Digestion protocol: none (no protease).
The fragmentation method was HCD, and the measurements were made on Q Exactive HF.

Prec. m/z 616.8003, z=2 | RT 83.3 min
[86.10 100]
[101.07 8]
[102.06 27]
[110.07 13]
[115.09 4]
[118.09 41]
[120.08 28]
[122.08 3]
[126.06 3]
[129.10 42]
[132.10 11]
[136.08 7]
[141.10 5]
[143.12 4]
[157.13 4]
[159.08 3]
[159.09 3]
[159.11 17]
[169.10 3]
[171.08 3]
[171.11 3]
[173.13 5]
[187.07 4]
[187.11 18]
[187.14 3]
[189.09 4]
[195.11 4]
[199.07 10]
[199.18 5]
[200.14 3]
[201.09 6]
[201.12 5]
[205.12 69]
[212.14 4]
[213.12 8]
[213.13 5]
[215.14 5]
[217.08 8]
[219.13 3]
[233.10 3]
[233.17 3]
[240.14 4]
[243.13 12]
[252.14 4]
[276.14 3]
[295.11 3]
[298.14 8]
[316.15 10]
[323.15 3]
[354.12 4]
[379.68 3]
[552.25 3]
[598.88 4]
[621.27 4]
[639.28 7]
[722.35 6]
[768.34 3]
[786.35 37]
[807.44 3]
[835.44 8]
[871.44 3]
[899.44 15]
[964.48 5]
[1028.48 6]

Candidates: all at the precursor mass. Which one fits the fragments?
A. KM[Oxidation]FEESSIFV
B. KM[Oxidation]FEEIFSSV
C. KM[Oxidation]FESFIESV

KM[Oxidation]FESFIESV (C).

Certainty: very high, 99%
Fragment assignments:
86.10 imm(L/I)
102.06 imm(E)
118.09 y1
120.08 imm(F)
187.11 y2-H2O
189.09 int(ES-CO)
199.07 int(ES-H2O)
205.12 y2
212.14 b2-CH4SO
215.14 int(IE-CO)
217.08 int(ES)
243.13 int(IE)
276.14 b2
295.11 int(M[Oxidation]F)
316.15 y3-H2O
552.25 b4
621.27 b5-H2O
639.28 b5
722.35 b6-CH4SO
768.34 b6-H2O
786.35 b6
835.44 b7-CH4SO
871.44 a7
899.44 b7
964.48 b8-CH4SO
1028.48 b8